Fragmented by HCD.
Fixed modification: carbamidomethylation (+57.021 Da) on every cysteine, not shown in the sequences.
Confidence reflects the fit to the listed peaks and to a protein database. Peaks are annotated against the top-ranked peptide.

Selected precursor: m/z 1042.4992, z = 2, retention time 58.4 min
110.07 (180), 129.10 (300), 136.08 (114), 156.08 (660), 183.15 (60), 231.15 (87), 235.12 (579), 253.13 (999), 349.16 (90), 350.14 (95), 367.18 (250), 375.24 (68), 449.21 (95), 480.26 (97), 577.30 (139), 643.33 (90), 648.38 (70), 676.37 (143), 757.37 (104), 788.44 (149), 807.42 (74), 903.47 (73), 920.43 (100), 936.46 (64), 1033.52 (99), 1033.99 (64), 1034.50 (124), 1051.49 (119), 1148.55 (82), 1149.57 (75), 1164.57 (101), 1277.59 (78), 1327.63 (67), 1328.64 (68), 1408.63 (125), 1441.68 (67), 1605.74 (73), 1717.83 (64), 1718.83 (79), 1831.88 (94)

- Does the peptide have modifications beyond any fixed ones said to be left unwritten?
  No reportable modification.

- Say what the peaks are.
  156.08  y1+
253.13  y2+
367.18  y3+
480.26  y4+
643.33  y5+
757.37  y6+
920.43  y7+
1033.52  y8+
1148.55  y9+
1277.59  y10+
1408.63  y11+
375.24  b3+
577.30  b5+
676.37  b6+
807.42  b7+
936.46  b8+
1051.49  b9+
1164.57  b10+
1327.63  b11+
1441.68  b12+
1717.83  b14+
1831.88  b15+
235.12  y2-H2O+
349.16  y3-H2O+
648.38  a6+
1033.99  precursor-NH3++
350.14  internal FSD
449.21  internal VFSD
110.07  immonium H
136.08  immonium Y
1034.50  precursor-NH3++ 13C
1328.64  b11+ 13C
1718.83  b14+ 13C

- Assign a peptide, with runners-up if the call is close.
  KVFSDVMEDLYNYINPH
ID confidence: high